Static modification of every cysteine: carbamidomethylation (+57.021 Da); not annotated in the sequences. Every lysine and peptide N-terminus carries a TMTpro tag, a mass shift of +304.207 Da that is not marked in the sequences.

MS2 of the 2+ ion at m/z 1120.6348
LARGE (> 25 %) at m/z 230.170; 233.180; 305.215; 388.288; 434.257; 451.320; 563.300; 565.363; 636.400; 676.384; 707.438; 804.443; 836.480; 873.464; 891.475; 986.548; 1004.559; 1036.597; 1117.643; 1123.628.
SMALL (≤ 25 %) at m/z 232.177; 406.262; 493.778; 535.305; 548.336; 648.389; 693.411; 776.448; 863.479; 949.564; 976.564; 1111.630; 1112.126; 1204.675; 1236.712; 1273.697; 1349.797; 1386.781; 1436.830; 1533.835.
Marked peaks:
y1 +K: 451.320
y2 +N: 565.363
y3 +A: 636.400
y4 +A: 707.438
y5 +E: 836.480
y6 +L: 949.564
y7 +S: 1036.597
y8 +S: 1123.628
y9 +I: 1236.712
y10 +L: 1349.797
y11 +S: 1436.830
b1 +E: 434.257
b2 +E: 563.300
b3 +L: 676.384
b4 +Q: 804.443
b5 +S: 891.475
b6 +L: 1004.559
b7 +I: 1117.643
b8 +S: 1204.675
b11 +SLE: 1533.835
y2-NH3: 548.336
b5-H2O: 873.464
b6-H2O: 986.548
b9-H2O: 1273.697
b10-H2O: 1386.781
a1: 406.262
a2: 535.305
a3: 648.389
a4: 776.448
a5: 863.479
a6: 976.564
prec-H2O^2: 1111.630
prec-NH3^2: 1112.126
cleaved tag: 305.215
Proposed peptides: {"EELQSLISSLEAANK": 0.99}
Mods: only the fixed ones
Elemental formula: C85[13C]14H168N20[15N]4O33
Theoretical neutral mass: 2239.2557 Da
Precursor mass error: -0.3 ppm
Intensity explained: 90%
Bond coverage: 14 of 14
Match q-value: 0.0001
Source protein: COMM domain containing 8 (Commd8, B0K015)
Position in protein: 173-187
Protein's organism: Rattus norvegicus

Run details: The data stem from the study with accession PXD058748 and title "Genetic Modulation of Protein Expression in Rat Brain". Sample: Rattus norvegicus. Proteins were digested with trypsin. Instrument and fragmentation method: Orbitrap Fusion, HCD.